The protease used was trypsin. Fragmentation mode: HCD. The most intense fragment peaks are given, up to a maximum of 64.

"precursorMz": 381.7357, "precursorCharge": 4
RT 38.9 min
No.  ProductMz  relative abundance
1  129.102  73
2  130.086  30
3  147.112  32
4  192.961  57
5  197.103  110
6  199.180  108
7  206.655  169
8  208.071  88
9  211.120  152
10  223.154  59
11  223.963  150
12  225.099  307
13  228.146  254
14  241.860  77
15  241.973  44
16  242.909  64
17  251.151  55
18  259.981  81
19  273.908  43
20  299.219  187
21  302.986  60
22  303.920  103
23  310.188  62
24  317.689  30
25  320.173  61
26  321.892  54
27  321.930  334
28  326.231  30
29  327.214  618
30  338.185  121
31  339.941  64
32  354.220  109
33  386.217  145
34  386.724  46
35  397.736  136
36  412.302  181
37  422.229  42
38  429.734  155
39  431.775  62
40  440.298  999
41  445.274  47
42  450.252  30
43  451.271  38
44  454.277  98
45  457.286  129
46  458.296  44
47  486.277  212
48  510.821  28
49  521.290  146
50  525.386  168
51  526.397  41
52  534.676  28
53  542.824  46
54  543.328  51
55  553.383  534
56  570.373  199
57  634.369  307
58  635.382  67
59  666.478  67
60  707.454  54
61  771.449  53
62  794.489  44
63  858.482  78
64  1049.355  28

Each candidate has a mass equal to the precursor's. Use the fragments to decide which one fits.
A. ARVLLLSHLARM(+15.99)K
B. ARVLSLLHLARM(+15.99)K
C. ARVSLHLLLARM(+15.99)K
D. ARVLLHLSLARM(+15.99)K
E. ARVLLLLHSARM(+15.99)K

Option A. Number of matched b and y ions: 13 for A, 10 for B, 7 for C, 11 for D and 11 for E.

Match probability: 0.99
Fragment ions: 440.298 is b4, 327.214 is b3, 553.383 is b5, 225.099 is int SH, 634.369 is y5, 228.146 is b2, 486.277 is y8(2+), 570.373 is y5-64, 299.219 is a3, 412.302 is a4, 525.386 is a5, 429.734 is y7(2+), 211.120 is b2-17, 521.290 is y4, 386.217 is y6(2+), 397.736 is y7-64(2+), 457.286 is y4-64, 338.185 is int LSH, 197.103 is int SH-28, 354.220 is y6-64(2+), 454.277 is y8-64(2+), 129.102 is y1-18, 310.188 is b3-17, 320.173 is int LSH-18, 223.154 is int HL-28, 251.151 is int HL, 543.328 is y9(2+) isotope, 542.824 is y9(2+), 147.112 is y1, 317.689 is y5(2+), 130.086 is y1-17, 450.252 is y3, 510.821 is y9-64(2+)